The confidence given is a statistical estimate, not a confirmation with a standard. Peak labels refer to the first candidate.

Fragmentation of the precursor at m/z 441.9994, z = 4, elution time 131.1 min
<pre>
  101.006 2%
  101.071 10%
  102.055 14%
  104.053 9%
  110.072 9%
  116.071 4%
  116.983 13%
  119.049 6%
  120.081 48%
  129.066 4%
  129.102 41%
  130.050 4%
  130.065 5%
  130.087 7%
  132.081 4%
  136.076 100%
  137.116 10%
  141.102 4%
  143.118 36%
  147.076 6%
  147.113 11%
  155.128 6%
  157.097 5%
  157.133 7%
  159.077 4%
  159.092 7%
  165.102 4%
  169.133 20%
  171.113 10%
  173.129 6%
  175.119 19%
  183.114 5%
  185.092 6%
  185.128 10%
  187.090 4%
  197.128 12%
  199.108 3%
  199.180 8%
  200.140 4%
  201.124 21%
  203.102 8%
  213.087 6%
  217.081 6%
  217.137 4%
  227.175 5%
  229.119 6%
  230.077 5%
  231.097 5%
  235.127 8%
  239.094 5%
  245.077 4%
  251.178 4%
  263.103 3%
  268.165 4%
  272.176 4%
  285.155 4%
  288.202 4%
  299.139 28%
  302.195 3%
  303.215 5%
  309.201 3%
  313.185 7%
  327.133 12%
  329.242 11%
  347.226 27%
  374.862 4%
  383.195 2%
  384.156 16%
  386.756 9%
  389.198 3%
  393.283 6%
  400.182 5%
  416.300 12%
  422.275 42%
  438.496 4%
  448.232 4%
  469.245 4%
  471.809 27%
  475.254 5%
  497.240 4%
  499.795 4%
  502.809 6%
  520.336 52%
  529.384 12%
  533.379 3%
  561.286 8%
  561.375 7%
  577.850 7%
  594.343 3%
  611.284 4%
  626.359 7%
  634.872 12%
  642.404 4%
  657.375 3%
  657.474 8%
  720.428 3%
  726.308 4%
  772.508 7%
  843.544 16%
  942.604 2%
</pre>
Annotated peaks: 175.119 is y1 +R | 303.215 is y2 +K | 416.300 is y3 +L | 529.384 is y4 +L | 657.474 is y5 +K | 329.242 is y5²⁺ | 772.508 is y6 +D | 386.756 is y6²⁺ | 843.544 is y7 +A | 422.275 is y7²⁺ | 942.604 is y8 +V | 471.809 is y8²⁺ | 520.336 is y9²⁺ +P | 347.226 is y9³⁺ | 577.850 is y10²⁺ +D | 634.872 is y11²⁺ +N | 327.133 is b2 +YY | 384.156 is b3 +G | 497.240 is b4 +I | 611.284 is b5 +N | 726.308 is b6 +D | 200.140 is y3-NH3²⁺ | 626.359 is y11-NH3²⁺ | 299.139 is a2 | 469.245 is a4 | 143.118 is GI-CO internal | 169.133 is PV-CO internal | 171.113 is GI internal | 185.092 is DP-CO internal | 197.128 is PV internal | 199.180 is LL-CO internal | 213.087 is DP internal | 227.175 is LL internal | 230.077 is ND internal | 268.165 is PVA internal | 285.155 is GIN internal | 383.195 is DPVA internal | 400.182 is GIND internal | 136.076 is Y immonium
Top candidate: YYGINDPVADKLLKR
Estimated probability: 0.99
PTMs: none; Calculated mass: 1763.9570 Da; Protein's organism: Homo sapiens; Stretches of unproven order: none

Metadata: Species of origin: Homo sapiens. Recorded for this sample: material: breast tumour tissue (FFPE) spiked with super-SILAC mix. Proteins were proteolysed with trypsin. The peptide ions were fragmented by HCD.